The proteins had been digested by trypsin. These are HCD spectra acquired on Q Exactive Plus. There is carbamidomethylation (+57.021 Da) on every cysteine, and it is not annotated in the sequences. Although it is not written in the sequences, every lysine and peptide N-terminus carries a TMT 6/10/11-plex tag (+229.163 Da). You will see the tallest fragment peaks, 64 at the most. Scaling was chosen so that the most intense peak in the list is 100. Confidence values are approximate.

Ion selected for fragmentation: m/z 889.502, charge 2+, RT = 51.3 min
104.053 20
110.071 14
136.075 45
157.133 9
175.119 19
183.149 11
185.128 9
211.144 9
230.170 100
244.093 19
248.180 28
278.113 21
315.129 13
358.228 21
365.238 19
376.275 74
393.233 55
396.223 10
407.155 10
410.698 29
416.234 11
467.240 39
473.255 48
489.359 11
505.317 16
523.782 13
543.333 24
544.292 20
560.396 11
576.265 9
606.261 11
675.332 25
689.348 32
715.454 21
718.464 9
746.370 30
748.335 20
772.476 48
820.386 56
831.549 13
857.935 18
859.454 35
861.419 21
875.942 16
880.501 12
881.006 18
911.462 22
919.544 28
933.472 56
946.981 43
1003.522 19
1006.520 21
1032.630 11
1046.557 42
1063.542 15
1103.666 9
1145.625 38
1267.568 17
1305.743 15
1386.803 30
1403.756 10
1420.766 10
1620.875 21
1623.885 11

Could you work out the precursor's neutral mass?
Mass (neutral) 1776.989 Da, computed as (m/z − 1.00728) × 2.

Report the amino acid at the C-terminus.
Lysine (K).

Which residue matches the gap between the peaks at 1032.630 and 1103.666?
Gap: 71.036 | Match: alanine (A) | Residue mass: 71.037

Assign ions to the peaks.
376.275 is y1, 505.317 is y2, 715.454 is y4, 772.476 is y5, 919.544 is y6, 1032.630 is y7, 1103.666 is y8, 1305.743 is y10, 1420.766 is y11, 358.228 is b1, 473.255 is b2, 544.292 is b3, 675.332 is b4, 746.370 is b5, 859.454 is b6, 1006.520 is b7, 1063.542 is b8, 543.333 is y8-H2O^2, 880.501 is parent-H2O^2, 104.053 is immonium M, 230.170 is whole tag, 881.006 is parent-H2O^2 M+1

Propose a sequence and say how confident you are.
QDAMALFGPLEK - confident, 99%

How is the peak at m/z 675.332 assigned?
The peak at m/z 675.332 belongs to b4, i.e. the first 4 residues (QDAM), charge 1+.

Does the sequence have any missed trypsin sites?
No missed sites.

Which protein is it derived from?
FtsX-like permease family protein (E8L03_00580, A0ABX6NA86), residues 211 to 222; the same sequence is also encoded elsewhere (other genes: 1).

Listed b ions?
b1, b2, b3, b4, b5, b6, b7 and b8.